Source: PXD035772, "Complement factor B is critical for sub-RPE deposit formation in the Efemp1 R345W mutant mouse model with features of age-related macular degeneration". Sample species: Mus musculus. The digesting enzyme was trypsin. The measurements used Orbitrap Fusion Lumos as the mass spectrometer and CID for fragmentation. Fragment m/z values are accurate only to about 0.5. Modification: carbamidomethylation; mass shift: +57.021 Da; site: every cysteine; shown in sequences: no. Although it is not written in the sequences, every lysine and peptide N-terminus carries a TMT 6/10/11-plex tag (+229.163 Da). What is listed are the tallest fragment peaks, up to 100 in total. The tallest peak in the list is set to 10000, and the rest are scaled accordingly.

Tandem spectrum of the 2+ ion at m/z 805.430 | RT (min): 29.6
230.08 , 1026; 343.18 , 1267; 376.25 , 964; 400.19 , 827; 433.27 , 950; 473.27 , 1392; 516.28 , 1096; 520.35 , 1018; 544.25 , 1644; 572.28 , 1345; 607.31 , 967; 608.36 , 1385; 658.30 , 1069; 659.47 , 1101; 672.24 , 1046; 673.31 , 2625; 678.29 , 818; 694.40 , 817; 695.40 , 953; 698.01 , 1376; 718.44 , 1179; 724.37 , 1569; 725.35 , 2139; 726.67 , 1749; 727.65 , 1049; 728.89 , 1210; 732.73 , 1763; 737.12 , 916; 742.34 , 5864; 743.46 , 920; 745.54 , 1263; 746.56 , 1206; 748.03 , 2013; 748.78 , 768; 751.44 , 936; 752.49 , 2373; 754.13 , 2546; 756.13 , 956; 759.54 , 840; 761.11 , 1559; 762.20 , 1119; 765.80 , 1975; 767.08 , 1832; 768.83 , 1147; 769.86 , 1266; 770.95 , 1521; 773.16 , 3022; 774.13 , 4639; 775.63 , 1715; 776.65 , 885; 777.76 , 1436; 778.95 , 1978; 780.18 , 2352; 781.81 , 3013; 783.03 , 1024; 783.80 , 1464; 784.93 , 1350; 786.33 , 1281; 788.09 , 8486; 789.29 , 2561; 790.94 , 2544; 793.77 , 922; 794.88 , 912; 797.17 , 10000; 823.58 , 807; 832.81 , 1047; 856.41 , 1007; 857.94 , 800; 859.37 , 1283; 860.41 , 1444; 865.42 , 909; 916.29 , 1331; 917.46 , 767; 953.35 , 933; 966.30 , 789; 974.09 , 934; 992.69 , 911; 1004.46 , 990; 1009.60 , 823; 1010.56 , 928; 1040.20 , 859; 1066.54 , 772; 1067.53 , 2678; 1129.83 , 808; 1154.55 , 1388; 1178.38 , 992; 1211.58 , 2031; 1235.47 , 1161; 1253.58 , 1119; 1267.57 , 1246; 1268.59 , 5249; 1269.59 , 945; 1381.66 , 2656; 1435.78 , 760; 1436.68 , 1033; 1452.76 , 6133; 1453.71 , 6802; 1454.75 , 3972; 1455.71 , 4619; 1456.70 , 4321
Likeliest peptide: LGGSGGSNGSSSGK [90%]
Bond coverage: 12 of 13
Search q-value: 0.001
Species: Mus musculus
Measured neutral mass: 1608.845 Da
Order not fixed by the main ion series: G3-S4
What each peak is: [(343.18, "b1"), (376.25, "y1"), (400.19, "b2"), (433.27, "y2"), (516.28, "a4"), (520.35, "y3"), (544.25, "b4"), (607.31, "y4"), (658.30, "b6"), (694.40, "y5"), (745.54, "b7"), (751.44, "y6"), (859.37, "b8"), (865.42, "y7"), (916.29, "b9"), (917.46, "b9 M+1"), (1009.60, "y9"), (1066.54, "y10"), (1267.57, "y13")]